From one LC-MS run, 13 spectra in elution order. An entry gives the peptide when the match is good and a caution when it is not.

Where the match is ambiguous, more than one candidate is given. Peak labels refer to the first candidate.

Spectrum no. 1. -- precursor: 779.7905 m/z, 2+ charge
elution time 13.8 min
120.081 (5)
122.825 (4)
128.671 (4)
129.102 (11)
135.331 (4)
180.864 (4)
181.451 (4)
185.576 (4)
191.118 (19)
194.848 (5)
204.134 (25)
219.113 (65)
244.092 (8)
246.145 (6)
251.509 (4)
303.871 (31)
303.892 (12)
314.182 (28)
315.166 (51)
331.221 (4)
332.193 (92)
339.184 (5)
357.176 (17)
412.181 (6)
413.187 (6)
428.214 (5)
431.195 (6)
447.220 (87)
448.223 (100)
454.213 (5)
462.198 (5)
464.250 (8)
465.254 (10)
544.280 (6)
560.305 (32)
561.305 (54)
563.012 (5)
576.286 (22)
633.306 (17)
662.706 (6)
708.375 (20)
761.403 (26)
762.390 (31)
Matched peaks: -
Candidate: unassigned

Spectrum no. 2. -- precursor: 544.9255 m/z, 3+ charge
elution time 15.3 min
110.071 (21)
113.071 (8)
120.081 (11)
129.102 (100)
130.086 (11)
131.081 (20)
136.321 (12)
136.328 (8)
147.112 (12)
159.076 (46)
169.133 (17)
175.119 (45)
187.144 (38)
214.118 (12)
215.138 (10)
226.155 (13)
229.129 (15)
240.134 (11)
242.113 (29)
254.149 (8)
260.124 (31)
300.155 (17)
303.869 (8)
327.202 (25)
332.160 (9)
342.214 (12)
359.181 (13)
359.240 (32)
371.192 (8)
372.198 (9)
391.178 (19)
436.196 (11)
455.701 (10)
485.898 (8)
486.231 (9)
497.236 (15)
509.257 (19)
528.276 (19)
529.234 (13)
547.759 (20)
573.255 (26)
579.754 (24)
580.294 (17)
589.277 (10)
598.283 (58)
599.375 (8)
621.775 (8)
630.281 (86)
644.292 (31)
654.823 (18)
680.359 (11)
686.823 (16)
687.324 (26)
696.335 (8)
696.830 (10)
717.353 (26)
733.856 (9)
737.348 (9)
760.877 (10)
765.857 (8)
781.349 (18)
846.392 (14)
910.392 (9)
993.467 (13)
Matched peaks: -
Candidate: none found

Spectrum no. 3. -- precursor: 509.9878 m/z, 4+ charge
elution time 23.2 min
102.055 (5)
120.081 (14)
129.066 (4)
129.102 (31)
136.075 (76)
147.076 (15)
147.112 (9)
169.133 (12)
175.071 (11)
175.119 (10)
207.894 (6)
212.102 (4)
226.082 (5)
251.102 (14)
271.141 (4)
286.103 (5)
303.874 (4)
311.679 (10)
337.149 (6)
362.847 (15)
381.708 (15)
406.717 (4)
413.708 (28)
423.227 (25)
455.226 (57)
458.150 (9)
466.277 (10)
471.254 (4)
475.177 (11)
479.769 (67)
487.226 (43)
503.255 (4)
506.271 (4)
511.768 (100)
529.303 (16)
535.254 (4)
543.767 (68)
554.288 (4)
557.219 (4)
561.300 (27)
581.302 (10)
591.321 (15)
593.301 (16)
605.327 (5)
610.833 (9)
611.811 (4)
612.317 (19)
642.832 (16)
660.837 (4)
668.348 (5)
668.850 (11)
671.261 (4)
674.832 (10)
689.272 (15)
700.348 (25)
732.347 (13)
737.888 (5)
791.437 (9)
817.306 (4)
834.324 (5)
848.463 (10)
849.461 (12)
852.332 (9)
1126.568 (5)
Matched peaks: y1 +R at 175.119; y5^2 at 311.679; y7^2 +GM(+15.99) at 413.708; y8^2 +M(+15.99) at 487.226; y9^2 +I at 543.767; y9^3 at 362.847; y10^2 +V at 593.301; y11^2 +Y at 674.832; y12^2 +D at 732.347; b2 +SS at 175.071; b5 +ENG at 475.177; b7 +VD at 689.272; b8 +Y at 852.332; y5-NH3 at 605.327; y7-CH4SO^2 at 381.708; y8-CH4SO^2 at 455.226; y9-CH4SO^2 at 511.768; y9-NH3^2 at 535.254; y10-CH4SO^2 at 561.300; y11-CH4SO^2 at 642.832; y12-CH4SO^2 at 700.348; b3-H2O at 286.103; b5-NH3 at 458.150; b6-NH3 at 557.219; b7-H2O at 671.261; b8-H2O at 834.324; a2 at 147.076; int. NGV at 271.141; Imm-E at 102.055; Imm-Y at 136.075
Candidate: SSENGVDYVIM(+15.99)GM(+15.99)PHRGR - near certain, 99%
Apparently also in the isolation window: VKQDM(+15.99)PPPGGYGPIDYKR [z=4] - y3 at 466.277; b4 at 471.254; y4 at 581.302; y6 at 791.437; y7 at 848.463

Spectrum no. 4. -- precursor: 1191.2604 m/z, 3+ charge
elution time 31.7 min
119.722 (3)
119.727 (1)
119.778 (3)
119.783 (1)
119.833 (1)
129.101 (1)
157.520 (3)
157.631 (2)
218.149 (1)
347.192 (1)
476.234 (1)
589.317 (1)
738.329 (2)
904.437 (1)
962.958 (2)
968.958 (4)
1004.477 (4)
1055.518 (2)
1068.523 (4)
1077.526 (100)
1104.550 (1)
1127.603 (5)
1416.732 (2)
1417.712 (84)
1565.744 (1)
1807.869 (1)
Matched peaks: -
Candidate: none found

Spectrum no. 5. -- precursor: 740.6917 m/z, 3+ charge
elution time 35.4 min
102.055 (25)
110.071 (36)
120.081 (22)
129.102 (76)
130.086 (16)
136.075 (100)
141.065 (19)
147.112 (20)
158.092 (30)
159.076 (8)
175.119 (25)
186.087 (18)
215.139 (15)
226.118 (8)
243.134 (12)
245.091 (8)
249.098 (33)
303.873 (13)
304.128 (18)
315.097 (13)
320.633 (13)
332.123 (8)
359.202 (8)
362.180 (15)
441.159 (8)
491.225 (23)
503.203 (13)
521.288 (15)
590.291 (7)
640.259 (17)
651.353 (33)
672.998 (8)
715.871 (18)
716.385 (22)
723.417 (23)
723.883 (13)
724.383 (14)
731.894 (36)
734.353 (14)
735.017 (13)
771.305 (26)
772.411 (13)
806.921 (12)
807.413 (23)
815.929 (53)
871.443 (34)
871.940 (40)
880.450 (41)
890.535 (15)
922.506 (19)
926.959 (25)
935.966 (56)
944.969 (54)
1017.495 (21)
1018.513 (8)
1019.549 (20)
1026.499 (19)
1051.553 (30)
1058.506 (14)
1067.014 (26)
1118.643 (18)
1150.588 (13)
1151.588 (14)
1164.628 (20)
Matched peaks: -
Candidate: not identified

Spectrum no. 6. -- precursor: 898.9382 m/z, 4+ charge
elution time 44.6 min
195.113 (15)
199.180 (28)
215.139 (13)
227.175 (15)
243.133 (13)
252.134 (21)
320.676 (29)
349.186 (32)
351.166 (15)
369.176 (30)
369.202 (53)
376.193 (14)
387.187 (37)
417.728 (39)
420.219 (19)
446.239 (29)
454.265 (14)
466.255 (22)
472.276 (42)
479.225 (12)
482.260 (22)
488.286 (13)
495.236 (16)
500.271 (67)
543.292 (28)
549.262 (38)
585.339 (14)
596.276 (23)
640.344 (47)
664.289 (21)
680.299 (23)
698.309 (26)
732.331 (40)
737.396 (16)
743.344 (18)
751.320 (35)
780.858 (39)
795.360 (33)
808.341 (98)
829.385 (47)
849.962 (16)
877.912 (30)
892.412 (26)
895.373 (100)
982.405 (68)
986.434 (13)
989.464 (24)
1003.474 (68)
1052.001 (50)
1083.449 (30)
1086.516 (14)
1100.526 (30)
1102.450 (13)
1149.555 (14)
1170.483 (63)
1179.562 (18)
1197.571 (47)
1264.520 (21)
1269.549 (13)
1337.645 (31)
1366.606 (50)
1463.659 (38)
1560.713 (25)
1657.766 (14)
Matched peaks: -
Candidate: none found

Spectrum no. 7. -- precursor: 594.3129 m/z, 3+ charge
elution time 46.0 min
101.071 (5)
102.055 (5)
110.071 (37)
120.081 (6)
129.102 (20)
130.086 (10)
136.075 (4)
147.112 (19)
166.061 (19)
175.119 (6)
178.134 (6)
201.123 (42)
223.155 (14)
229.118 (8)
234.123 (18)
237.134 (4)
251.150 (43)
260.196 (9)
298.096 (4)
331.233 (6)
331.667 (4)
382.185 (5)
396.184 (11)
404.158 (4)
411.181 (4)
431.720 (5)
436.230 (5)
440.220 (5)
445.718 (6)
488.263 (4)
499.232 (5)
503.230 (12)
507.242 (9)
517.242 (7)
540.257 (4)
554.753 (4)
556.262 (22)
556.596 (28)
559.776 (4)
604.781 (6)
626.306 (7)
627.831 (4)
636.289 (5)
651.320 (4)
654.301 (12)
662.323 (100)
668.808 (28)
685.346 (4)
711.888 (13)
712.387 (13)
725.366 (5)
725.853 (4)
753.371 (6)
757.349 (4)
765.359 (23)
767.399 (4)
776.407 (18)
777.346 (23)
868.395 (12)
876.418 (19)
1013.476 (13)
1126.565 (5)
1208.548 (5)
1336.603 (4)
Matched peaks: -
Candidate: unassigned

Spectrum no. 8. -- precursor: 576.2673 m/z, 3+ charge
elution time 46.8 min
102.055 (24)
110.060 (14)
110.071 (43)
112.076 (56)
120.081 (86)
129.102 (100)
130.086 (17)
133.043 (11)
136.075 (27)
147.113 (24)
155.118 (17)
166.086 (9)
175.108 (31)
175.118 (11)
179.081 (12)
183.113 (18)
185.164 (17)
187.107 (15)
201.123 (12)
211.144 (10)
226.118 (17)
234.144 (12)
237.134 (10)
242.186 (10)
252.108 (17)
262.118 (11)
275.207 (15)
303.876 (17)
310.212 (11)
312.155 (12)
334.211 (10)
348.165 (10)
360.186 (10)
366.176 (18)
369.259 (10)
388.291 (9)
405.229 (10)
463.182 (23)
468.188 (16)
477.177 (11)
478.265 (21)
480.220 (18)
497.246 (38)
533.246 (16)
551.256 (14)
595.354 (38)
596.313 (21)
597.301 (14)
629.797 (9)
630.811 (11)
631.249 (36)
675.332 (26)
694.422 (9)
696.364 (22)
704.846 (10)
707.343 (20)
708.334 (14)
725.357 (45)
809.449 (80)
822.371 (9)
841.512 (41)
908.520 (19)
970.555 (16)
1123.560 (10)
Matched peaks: -
Candidate: unknown

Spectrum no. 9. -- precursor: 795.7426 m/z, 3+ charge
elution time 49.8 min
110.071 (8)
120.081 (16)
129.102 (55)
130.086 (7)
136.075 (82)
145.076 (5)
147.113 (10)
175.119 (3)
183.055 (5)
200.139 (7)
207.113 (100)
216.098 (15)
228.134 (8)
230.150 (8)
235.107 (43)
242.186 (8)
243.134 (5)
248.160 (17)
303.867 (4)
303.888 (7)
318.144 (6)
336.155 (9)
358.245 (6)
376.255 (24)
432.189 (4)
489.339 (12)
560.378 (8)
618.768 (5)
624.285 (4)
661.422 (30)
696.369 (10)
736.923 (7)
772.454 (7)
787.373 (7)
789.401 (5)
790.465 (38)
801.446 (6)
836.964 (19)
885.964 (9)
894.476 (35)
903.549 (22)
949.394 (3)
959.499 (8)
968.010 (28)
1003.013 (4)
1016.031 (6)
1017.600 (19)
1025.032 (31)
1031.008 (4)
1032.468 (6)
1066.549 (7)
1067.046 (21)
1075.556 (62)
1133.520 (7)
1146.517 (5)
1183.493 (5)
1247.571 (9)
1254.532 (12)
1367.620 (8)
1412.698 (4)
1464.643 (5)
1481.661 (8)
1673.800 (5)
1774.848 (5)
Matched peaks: -
Candidate: no peptide assigned

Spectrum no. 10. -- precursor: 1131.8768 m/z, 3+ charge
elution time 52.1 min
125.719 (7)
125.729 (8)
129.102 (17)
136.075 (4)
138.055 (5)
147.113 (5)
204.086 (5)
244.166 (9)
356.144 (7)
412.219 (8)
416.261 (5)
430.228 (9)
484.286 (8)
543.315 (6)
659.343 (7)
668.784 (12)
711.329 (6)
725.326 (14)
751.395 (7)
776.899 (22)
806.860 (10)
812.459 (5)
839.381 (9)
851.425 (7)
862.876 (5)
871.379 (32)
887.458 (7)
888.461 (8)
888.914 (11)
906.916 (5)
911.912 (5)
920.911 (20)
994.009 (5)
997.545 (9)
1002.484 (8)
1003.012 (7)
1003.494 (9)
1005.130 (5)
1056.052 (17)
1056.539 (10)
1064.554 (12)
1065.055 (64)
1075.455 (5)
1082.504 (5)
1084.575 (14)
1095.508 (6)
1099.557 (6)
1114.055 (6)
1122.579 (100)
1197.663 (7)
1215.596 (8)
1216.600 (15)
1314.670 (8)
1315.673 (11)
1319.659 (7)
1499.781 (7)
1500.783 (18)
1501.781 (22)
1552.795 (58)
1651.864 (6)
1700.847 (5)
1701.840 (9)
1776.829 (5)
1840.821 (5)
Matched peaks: -
Candidate: unidentified

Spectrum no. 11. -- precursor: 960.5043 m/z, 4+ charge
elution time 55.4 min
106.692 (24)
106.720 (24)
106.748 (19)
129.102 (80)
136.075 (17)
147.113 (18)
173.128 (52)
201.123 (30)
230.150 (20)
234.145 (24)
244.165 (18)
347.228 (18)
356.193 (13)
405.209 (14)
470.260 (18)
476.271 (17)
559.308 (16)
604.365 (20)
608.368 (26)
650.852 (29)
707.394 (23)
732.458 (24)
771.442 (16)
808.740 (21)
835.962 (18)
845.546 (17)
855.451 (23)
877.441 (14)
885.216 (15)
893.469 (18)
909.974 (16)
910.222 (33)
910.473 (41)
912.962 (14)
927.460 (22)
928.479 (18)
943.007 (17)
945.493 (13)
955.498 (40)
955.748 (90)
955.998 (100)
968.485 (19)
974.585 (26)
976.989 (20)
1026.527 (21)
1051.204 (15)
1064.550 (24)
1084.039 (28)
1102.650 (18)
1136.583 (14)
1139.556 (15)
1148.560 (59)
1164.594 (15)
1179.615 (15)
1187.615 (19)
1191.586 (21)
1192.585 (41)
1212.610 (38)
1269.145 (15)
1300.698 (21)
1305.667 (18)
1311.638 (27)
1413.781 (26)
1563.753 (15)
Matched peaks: -
Candidate: unknown

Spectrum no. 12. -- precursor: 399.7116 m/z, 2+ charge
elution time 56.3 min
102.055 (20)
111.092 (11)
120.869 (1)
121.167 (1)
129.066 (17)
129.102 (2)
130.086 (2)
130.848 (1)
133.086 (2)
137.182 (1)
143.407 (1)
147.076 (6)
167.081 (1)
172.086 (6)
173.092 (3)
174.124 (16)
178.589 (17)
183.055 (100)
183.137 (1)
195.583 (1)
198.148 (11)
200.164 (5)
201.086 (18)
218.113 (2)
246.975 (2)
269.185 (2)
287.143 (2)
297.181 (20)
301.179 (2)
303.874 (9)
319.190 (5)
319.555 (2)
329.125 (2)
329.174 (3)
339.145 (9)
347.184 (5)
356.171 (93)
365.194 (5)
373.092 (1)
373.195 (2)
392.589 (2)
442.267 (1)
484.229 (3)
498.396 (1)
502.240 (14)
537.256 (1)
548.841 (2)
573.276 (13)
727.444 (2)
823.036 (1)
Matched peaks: -
Candidate: no peptide assigned

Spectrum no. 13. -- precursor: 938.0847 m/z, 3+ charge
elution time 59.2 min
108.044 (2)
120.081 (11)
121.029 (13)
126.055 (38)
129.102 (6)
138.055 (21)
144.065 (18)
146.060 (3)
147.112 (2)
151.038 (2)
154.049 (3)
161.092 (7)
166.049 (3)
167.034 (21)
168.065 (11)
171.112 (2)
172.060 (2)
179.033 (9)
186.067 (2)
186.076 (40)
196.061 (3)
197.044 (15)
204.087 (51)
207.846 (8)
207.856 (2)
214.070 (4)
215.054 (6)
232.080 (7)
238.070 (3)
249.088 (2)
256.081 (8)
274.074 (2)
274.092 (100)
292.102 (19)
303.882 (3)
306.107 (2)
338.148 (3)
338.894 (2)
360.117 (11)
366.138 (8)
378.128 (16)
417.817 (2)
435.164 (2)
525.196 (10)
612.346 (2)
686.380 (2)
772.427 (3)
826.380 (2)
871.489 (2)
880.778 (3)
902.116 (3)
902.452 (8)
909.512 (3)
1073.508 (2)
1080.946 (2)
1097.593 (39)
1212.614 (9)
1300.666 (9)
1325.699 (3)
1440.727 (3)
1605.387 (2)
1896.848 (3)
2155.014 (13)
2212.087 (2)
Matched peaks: -
Candidate: no confident match

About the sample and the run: The material is from Homo sapiens. Recorded for this sample: material: right atrium biopsy; clinical group: mitral valve regurgitation; fraction: 9. The digest was prepared with trypsin. Fragment spectra were generated by HCD and measured on Q Exactive.